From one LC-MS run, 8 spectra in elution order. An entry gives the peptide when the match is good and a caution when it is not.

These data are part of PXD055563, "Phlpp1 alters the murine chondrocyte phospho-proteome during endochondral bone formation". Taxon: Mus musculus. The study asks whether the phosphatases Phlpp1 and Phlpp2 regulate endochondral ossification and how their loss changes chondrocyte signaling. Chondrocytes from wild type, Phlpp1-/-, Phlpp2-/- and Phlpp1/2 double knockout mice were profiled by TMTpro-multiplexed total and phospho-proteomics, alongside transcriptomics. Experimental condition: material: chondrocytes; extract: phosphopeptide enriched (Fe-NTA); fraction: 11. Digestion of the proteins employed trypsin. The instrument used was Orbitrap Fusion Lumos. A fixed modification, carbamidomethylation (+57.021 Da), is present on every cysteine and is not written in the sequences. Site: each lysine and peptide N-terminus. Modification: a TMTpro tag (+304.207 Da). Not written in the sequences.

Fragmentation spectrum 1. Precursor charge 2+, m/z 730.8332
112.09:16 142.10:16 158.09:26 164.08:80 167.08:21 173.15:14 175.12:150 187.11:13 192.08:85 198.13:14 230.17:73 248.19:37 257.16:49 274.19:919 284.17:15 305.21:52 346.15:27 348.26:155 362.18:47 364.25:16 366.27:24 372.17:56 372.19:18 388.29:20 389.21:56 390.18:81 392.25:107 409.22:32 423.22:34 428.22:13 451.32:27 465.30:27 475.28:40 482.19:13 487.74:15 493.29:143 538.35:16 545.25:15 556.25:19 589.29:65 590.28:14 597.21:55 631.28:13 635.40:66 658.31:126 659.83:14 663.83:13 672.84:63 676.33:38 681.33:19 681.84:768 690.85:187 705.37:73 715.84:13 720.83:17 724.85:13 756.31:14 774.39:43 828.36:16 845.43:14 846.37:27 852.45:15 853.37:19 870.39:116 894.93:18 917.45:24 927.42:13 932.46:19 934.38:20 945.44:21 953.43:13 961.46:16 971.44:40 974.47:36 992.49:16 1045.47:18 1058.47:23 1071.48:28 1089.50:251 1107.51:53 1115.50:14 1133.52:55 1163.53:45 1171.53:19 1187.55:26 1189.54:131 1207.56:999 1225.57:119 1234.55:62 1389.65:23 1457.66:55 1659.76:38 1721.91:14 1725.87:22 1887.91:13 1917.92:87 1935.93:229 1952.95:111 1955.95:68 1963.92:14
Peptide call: STPDS(+79.97)AEDVR, 99%
Peaks accounted for:
112.09 → immonium R-NH3
158.09 → y(1)-NH3
175.12 → y(1)
257.16 → y(2)-NH3
274.19 → y(2)
305.21 → intact tag
364.25 → a(1)
372.19 → y(3)-NH3
389.21 → y(3)
392.25 → b(1)
465.30 → a(2)
475.28 → b(2)-H2O
493.29 → b(2)
589.29 → y(5)
658.31 → y(6)-H3PO4
681.84 → prec-H3PO4^2+
705.37 → b(4)
774.39 → b(5)-H3PO4
845.43 → b(6)-H3PO4
870.39 → y(8)-H3PO4
971.44 → y(9)-H3PO4
974.47 → b(7)-H3PO4
1089.50 → b(8)-H3PO4

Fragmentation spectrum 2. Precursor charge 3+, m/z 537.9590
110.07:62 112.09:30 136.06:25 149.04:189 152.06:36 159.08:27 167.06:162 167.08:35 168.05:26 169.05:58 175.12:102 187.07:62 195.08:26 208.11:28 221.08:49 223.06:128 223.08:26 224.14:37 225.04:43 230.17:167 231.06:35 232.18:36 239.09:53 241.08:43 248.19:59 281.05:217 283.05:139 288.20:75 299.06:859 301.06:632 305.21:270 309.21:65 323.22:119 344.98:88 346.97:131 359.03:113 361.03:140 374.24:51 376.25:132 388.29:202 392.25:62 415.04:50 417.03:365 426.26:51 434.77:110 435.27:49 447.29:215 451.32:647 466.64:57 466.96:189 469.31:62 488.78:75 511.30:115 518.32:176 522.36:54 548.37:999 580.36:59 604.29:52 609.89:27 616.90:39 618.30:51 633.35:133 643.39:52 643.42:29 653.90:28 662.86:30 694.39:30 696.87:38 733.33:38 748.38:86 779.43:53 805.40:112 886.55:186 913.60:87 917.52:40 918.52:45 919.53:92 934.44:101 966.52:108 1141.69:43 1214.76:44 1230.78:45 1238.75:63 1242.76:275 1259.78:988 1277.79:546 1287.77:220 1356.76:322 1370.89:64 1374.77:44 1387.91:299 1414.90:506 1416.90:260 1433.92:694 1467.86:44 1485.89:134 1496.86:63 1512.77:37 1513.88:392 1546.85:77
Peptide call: AAADDGEEPK as its M+1 isotope, 99%
Peaks accounted for:
305.21 → intact tag
376.25 → b(1)
447.29 → b(2)
451.32 → y(1)
518.32 → b(3)
548.37 → y(2)
618.30 → y(9)^2+
633.35 → b(4)
748.38 → b(5)
805.40 → b(6)
934.44 → b(7)

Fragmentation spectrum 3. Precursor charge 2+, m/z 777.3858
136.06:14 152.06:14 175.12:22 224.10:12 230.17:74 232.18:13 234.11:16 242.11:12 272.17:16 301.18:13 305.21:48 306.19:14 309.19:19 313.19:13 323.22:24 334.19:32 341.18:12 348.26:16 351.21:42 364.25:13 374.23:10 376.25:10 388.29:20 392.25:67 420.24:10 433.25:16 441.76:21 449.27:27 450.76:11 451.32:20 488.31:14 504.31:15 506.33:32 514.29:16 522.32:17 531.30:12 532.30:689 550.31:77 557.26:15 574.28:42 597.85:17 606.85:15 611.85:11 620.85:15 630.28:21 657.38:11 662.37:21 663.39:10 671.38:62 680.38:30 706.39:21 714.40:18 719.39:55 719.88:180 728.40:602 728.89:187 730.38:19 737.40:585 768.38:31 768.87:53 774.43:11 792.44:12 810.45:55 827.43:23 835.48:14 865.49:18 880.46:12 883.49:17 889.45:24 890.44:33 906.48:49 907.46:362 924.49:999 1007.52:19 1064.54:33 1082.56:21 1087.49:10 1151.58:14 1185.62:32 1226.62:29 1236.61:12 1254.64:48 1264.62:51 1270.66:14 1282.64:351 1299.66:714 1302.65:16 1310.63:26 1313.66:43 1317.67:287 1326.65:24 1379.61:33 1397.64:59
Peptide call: SGT(+79.97)PPRPGSVTN, 99%
Peaks accounted for:
224.10 → internal-PGS-H2O
234.11 → y(2)
242.11 → internal-PGS
305.21 → intact tag
341.18 → internal-PGSV
351.21 → internal-PPR
364.25 → a(1)
392.25 → b(1)
441.76 → b(6)-H3PO4^2+
449.27 → b(2)
532.30 → b(3)-H3PO4
557.26 → y(6)-NH3
574.28 → y(6)
611.85 → b(10)-H3PO4^2+
630.28 → b(3)
662.37 → b(11)-H3PO4^2+
728.40 → prec-H3PO4^2+
730.38 → y(7)
768.38 → prec-H2O^2+
768.87 → prec-NH3^2+
827.43 → y(8)
906.48 → y(9)-H2O
907.46 → y(9)-NH3
924.49 → y(9)
1007.52 → y(10)-H3PO4
1064.54 → y(11)-H3PO4
1087.49 → y(10)-H2O
1302.65 → b(10)-H2O

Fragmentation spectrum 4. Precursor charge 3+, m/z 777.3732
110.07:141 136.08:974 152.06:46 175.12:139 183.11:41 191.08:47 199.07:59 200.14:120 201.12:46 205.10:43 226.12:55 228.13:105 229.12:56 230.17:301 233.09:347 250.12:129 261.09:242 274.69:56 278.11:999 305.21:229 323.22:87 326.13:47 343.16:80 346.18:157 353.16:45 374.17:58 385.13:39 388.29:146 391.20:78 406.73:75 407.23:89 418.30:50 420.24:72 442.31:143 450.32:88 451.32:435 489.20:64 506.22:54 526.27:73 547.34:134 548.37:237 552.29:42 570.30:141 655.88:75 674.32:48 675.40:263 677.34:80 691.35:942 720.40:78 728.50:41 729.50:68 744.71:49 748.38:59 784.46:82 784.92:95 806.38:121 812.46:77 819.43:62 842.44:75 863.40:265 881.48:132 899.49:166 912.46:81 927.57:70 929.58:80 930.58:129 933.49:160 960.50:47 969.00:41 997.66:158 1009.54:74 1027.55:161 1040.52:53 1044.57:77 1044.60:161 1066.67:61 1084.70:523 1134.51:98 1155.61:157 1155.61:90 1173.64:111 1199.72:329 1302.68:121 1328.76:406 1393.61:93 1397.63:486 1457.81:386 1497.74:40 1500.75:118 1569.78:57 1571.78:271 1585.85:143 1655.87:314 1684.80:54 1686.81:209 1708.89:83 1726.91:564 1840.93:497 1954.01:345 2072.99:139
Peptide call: LEQHSQQPQLS(+79.97)PATS(+79.97)GR as its M+2 isotope, 35%; else LEQHSQQPQLS(+79.97)PAT(+79.97)SGR as its M+2 isotope, 30%
Localization is not certain.
Peaks accounted for for the first candidate:
110.07 → immonium H
175.12 → y(1)
305.21 → intact tag
406.73 → b(4)^2+
407.23 → b(4)^2+ iso1
418.30 → b(1)
547.34 → b(2)
570.30 → y(6)-H3PO4
675.40 → b(3)
784.46 → a(4)
812.46 → b(4)
881.48 → b(5)-H2O
899.49 → b(5)
1009.54 → b(6)-H2O
1027.55 → b(6)
1155.61 → b(7)

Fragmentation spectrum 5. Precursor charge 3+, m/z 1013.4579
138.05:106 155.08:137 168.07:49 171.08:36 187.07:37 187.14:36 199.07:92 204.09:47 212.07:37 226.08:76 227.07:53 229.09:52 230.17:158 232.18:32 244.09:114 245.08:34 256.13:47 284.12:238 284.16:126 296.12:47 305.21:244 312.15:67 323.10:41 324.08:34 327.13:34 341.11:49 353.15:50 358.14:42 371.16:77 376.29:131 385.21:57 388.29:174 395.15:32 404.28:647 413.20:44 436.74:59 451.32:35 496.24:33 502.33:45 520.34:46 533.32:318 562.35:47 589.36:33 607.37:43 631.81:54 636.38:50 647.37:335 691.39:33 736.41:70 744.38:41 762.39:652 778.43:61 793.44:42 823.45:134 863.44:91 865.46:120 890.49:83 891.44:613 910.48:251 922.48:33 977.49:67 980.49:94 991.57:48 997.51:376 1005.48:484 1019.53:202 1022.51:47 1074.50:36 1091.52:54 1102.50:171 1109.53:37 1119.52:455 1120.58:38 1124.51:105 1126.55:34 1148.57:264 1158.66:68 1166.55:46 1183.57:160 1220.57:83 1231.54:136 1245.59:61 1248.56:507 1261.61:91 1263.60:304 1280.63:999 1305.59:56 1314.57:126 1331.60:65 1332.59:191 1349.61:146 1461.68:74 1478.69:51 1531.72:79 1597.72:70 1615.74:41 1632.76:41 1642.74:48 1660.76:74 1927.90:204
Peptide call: VENDENNETLS(+79.97)EPGESSKEEN, 99%
Peaks accounted for:
155.08 → internal-PG
187.07 → internal-GE
229.09 → internal-NN
244.09 → y(2)-H2O
245.08 → y(2)-NH3
284.12 → internal-EPG
305.21 → intact tag
358.14 → internal-ENN
371.16 → internal-PGES
376.29 → a(1)
404.28 → b(1)
502.33 → internal-SK-H2O
520.34 → internal-SK
533.32 → b(2)
562.35 → internal-KE
589.36 → internal-SSK-H2O
607.37 → internal-SSK
631.81 → y(9)-H2O^2+
647.37 → b(3)
691.39 → internal-KEE
736.41 → internal-ESSK
744.38 → b(4)-H2O
762.39 → b(4)
778.43 → internal-SKEE
823.45 → y(4)
863.44 → a(5)
890.49 → internal-PGESSK
891.44 → b(5)
910.48 → y(5)
977.49 → a(6)
980.49 → y(6)-NH3
997.51 → y(6)
1005.48 → b(6)
1091.52 → a(7)
1102.50 → b(7)-NH3
1109.53 → y(7)-NH3
1119.52 → b(7)
1126.55 → y(7)
1166.55 → y(8)-NH3
1183.57 → y(8)
1220.57 → a(8)
1231.54 → b(8)-NH3
1248.56 → b(8)
1263.60 → y(9)-NH3
1280.63 → y(9)
1331.60 → b(9)-H2O
1332.59 → b(9)-NH3
1349.61 → b(9)
1478.69 → y(11)-H3PO4
1531.72 → b(11)-H3PO4
1660.76 → b(12)-H3PO4

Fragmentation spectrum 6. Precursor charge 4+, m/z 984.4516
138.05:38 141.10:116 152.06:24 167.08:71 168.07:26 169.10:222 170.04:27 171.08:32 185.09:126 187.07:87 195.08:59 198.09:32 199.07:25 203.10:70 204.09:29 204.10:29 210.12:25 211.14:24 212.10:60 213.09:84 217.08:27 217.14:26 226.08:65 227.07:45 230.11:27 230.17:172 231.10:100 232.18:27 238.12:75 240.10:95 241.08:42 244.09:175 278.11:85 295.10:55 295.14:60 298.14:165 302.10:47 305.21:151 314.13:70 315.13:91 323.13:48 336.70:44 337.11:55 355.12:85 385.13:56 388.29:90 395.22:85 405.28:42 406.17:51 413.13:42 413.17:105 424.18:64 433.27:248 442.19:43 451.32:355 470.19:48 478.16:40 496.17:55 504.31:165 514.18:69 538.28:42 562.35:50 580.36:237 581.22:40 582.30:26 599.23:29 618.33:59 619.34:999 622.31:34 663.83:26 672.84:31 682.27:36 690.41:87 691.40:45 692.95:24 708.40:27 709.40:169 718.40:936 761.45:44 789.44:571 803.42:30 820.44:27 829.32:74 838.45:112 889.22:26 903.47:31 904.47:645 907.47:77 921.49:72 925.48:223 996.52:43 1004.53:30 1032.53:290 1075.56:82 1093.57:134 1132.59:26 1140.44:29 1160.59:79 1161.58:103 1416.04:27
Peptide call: QADVADQQT(+79.97)TELPAEN(+0.98)GETENQSPASEEEK, 70%; else QADVADQQT(+79.97)TELPAENGETEN(+0.98)QSPASEEEK, 15%
Peaks accounted for for the first candidate:
141.10 → internal-PA-CO
167.08 → internal-SP-H2O
169.10 → internal-PA
185.09 → internal-SP
187.07 → internal-AD
199.07 → internal-SE-H2O
203.10 → internal-TE-CO
211.14 → internal-LP
213.09 → internal-TE-H2O
217.08 → internal-SE
231.10 → internal-TE
244.09 → internal-DQ
298.14 → internal-PAE
302.10 → internal-EN(+0.98)G
305.21 → intact tag
315.13 → internal-ADQ
405.28 → a(1)
413.17 → internal-PAEN(+0.98)
433.27 → b(1)
451.32 → y(1)
470.19 → internal-PAEN(+0.98)G
504.31 → b(2)
538.28 → y(7)-H2O^2+
562.35 → y(2)-H2O
580.36 → y(2)
599.23 → internal-PAEN(+0.98)GE
619.34 → b(3)
690.41 → a(4)
691.40 → y(3)-H2O
709.40 → y(3)
718.40 → b(4)
761.45 → a(5)
789.44 → b(5)
820.44 → y(4)-H2O
838.45 → y(4)
904.47 → b(6)
907.47 → y(5)-H2O
925.48 → y(5)
996.52 → y(6)
1004.53 → a(7)
1032.53 → b(7)
1075.56 → y(7)-H2O
1093.57 → y(7)
1132.59 → a(8)
1160.59 → b(8)
1161.58 → b(8) iso1

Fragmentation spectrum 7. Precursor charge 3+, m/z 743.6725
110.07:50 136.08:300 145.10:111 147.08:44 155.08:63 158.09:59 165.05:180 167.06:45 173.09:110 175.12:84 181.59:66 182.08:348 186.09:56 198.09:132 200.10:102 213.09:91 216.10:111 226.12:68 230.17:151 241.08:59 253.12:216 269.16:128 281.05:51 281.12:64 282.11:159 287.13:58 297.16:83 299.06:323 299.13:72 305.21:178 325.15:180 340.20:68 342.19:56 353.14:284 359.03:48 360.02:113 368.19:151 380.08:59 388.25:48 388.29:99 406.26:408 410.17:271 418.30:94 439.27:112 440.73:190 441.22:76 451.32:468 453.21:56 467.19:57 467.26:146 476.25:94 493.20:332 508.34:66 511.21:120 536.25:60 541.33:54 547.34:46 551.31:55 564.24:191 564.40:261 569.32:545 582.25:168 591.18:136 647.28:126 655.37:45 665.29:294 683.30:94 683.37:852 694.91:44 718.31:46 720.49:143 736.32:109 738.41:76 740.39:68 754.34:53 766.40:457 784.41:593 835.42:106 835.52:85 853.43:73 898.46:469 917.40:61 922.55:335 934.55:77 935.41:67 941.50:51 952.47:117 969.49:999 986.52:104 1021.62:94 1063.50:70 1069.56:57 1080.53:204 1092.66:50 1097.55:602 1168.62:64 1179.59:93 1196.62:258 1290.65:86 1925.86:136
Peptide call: TYNTNAQVPDS(+79.97)AGTATAY, 55%; else TYNTNAQVPDSAGT(+79.97)ATAY, 30%; else TYNTNAQVPDSAGTAT(+79.97)AY, 15%
Localization is not certain.
Peaks accounted for for the first candidate:
136.08 → immonium Y
145.10 → internal-TA-CO
155.08 → internal-TA-H2O
158.09 → internal-NA-CO
173.09 → internal-TA
182.08 → y(1)
186.09 → internal-NA
198.09 → internal-NT-H2O
200.10 → internal-AQ
213.09 → internal-PD
216.10 → internal-NT
253.12 → y(2)
287.13 → internal-TNA
305.21 → intact tag
380.08 → internal-PDS(+79.97)
406.26 → b(1)
493.20 → internal-YNTN
541.33 → a(2)
551.31 → b(2)-H2O
569.32 → b(2)
655.37 → a(3)
683.37 → b(3)
766.40 → b(4)-H2O
784.41 → b(4)
898.46 → b(5)
935.41 → y(10)-H3PO4
941.50 → a(6)
952.47 → b(6)-NH3
969.49 → b(6)
1069.56 → a(7)
1080.53 → b(7)-NH3
1097.55 → b(7)
1168.62 → a(8)
1179.59 → b(8)-NH3
1196.62 → b(8)

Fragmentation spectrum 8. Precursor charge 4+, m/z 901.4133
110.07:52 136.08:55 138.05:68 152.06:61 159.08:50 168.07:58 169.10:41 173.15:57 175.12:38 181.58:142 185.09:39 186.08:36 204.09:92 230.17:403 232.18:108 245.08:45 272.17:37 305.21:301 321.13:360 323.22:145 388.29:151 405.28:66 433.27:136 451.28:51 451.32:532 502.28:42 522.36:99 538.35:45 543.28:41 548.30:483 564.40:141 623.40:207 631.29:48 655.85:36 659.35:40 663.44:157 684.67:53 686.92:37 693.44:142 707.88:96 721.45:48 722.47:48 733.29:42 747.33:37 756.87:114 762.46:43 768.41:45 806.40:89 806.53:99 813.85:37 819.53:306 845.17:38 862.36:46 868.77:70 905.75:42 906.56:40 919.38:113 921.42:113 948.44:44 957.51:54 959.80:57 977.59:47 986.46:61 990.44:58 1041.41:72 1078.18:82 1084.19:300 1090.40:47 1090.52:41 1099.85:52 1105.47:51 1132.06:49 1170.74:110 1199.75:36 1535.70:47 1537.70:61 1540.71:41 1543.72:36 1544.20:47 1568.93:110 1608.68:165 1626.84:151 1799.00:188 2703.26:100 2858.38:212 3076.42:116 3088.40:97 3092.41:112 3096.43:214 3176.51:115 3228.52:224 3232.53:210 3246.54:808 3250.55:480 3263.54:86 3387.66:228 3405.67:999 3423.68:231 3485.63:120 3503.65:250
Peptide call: QN(+0.98)GS(+79.97)NDSDRYSDNDEDS(+79.97)KIELK, 85%
Peaks accounted for:
136.08 → immonium Y
305.21 → intact tag
405.28 → a(1)
433.27 → b(1)
451.32 → y(1)
548.30 → b(2)
564.40 → y(2)
631.29 → b(9)-H3PO4^2+
693.44 → y(3)
806.53 → y(4)
813.85 → b(12)-H3PO4^2+
990.44 → b(7)-H3PO4
1090.40 → b(16)-H2O^2+
1105.47 → b(8)-H3PO4